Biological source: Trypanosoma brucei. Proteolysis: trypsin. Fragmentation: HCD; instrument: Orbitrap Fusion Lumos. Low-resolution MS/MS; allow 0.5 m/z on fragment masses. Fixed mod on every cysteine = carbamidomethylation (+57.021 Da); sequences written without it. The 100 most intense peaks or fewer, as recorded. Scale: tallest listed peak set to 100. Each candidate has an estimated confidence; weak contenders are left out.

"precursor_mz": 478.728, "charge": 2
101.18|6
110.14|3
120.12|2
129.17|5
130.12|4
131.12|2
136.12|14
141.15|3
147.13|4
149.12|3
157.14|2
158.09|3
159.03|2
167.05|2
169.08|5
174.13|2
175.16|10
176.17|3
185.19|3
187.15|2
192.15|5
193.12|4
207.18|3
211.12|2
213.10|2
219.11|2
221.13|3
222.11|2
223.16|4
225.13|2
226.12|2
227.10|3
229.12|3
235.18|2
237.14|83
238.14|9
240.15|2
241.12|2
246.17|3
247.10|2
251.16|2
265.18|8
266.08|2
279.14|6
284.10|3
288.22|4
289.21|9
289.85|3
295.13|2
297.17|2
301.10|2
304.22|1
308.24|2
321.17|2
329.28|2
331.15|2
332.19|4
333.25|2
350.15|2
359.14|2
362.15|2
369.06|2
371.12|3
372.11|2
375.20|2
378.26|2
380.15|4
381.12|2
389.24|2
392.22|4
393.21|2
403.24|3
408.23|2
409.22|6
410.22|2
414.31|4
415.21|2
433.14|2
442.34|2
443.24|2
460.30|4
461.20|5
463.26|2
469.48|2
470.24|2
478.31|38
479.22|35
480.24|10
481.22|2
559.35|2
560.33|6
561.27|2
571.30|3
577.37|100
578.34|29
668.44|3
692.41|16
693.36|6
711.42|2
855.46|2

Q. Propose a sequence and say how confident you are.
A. TYDPAYAR (prob. 0.99)

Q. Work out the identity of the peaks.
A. 136.12 Imm-Y, 158.09 y1-NH3, 175.16 y1, 229.12 y2-NH3, 237.14 a2, 246.17 y2, 265.18 b2, 289.21 y5 2+, 380.15 b3, 392.22 y3-NH3, 409.22 y3, 410.22 y3 isotope, 559.35 y5-H2O, 560.33 y5-NH3, 561.27 y5-NH3 isotope, 577.37 y5, 578.34 y5 isotope, 692.41 y6